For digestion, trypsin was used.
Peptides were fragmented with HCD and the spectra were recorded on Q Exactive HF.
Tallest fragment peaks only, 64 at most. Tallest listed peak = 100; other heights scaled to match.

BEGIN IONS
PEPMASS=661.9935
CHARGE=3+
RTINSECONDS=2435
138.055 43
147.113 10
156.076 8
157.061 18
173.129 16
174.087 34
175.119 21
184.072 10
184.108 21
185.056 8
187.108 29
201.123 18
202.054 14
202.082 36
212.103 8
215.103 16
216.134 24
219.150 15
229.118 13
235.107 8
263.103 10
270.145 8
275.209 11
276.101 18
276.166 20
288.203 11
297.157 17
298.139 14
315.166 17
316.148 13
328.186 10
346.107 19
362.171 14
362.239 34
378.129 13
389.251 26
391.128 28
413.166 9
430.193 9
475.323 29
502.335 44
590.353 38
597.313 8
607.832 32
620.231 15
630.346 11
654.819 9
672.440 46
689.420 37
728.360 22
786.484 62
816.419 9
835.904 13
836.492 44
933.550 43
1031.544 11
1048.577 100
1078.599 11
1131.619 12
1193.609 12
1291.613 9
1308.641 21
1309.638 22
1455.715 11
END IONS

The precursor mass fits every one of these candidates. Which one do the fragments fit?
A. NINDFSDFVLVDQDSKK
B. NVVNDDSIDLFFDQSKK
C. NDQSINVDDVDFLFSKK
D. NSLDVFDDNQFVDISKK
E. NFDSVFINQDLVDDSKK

D

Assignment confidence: firm, 99%
Peak identities:
y1	147.113
y2	275.209
y3	362.239
y4	475.323
y5	590.353
y6	689.420
y7	836.492
y9	1078.599
y10	1193.609
y10^2	597.313
y11	1308.641
y11^2	654.819
y12	1455.715
y12^2	728.360
b2	202.082
b3	315.166
b4	430.193
y11-NH3	1291.613
b2-H2O	184.072
b2-NH3	185.056
b3-H2O	297.157
b3-NH3	298.139
b4-NH3	413.166
a2	174.087
internal-SLD	316.148
internal-LDV	328.186
internal-DVF	362.171
internal-FDD	378.129
y11 13C	1309.638